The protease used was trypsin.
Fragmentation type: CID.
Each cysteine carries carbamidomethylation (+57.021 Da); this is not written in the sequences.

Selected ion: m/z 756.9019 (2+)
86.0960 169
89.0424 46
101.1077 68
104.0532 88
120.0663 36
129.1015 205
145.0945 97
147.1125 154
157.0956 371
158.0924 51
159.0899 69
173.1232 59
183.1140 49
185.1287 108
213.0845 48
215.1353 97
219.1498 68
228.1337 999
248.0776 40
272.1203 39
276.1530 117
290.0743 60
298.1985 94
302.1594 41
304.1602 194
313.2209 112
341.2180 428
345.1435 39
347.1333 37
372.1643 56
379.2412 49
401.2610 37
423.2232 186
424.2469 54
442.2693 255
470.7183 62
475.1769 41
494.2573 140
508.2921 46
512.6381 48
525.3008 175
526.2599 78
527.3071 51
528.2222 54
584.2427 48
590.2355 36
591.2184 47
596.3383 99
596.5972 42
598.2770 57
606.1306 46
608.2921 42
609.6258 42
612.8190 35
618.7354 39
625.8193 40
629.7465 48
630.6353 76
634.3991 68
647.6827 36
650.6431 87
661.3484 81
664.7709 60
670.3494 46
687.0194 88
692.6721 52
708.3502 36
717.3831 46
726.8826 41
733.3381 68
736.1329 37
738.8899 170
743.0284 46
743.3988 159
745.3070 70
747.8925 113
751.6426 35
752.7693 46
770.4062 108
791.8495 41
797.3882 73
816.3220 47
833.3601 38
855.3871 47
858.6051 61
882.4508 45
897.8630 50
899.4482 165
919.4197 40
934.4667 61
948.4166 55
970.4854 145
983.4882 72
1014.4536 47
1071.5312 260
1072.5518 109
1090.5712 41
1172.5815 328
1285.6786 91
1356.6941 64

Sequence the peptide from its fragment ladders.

The precursor is at m/z 756.9019, its charge is 2+, and its neutral mass is 1511.789 Da.

y series, read from the C-terminus, starting from water plus a proton (19.018):
y1 147.1125: +128.0947 = K
y2 276.1530: +129.0405 = E
y3 423.2232: +147.0702 = F
y4 494.2573: +71.0341 = A
y6 770.4062: +276.1489 = a gap that could be L/I + Y
y7 899.4482: +129.0420 = E
y8 970.4854: +71.0372 = A
y9 1071.5312: +101.0458 = T
y10 1172.5815: +101.0503 = T
y12 1356.6941: +184.1126 = a gap that could be A + L/I
What remains between the final y ion and the whole peptide (MH+)? 156.10 = a gap that could be R, or G + V

b ladder, read from the N-terminal end, beginning with a proton (1.007):
b? 157.0956: +156.0883 = a gap that could be R, or G + V
b? 228.1337: +71.0381 = A
b? 341.2180: +113.0843 = L/I
b? 442.2693: +101.0513 = T
b? 743.3988: +301.1295 = an unresolved gap
b? 1090.5712: +347.1724 = an unresolved gap
Remaining mass between the last b ion and MH+ - H2O: 404.21 = an unresolved gap

Sequence with mass gaps: (156.0883 Da)ALTTAE(276.1489 Da)AFEK. I and L are not distinguished.

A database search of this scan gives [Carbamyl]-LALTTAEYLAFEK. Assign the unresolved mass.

- [Carbamyl]-L: calculated 156.090, observed 156.0883
- YL: calculated 276.147, observed 276.1489
Calculated mass 1511.787 Da; observed 1511.789 Da.

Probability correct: 90%
Interpreted peaks: imm. L/I (86.0960), imm. K (101.1077), a1 (129.1015), y1 (147.1125), b1 (157.0956), internal AL (185.1287), b2 (228.1337), y2 (276.1530), a3 (313.2209), b3 (341.2180), y3 (423.2232), b4 (442.2693), y4 (494.2573), b5-H2O (525.3008), b6-H2O (596.3383), b7 (743.3988), prec-H2O++ (747.8925), y6 (770.4062), y7 (899.4482), y8 (970.4854), y9 (1071.5312), b10 (1090.5712), y10 (1172.5815), y12 (1356.6941)